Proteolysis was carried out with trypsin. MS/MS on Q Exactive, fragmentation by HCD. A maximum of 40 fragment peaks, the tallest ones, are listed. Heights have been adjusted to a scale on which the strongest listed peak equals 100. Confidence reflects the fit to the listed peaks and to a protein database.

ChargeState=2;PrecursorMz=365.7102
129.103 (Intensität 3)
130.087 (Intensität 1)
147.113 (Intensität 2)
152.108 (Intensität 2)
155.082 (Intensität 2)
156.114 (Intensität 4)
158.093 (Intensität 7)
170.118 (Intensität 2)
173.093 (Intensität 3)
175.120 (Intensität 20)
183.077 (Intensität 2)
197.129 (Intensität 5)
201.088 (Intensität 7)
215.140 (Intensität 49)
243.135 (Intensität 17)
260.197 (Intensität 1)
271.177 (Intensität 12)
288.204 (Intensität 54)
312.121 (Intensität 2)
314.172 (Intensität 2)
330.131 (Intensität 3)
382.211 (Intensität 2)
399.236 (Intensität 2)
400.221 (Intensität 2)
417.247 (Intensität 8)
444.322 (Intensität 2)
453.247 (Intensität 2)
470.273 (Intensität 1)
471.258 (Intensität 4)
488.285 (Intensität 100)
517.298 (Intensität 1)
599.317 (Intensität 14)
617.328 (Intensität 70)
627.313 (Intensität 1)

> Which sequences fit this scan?
LEAGNVK (0.98)

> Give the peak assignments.
488.285 -> y5 | 617.328 -> y6 | 215.140 -> a2 | 243.135 -> b2 | 599.317 -> y6-H2O | 417.247 -> y4 | 201.088 -> internal-EA | 471.258 -> y5-NH3 | 129.103 -> y1-H2O | 173.093 -> internal-EA-CO | 399.236 -> y4-H2O | 183.077 -> internal-EA-H2O | 147.113 -> y1 | 314.172 -> b3 | 400.221 -> y4-NH3 | 130.087 -> y1-NH3

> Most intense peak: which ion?
m/z 488.285 is y5: the last 5 residues (AGNVK), charge 1+.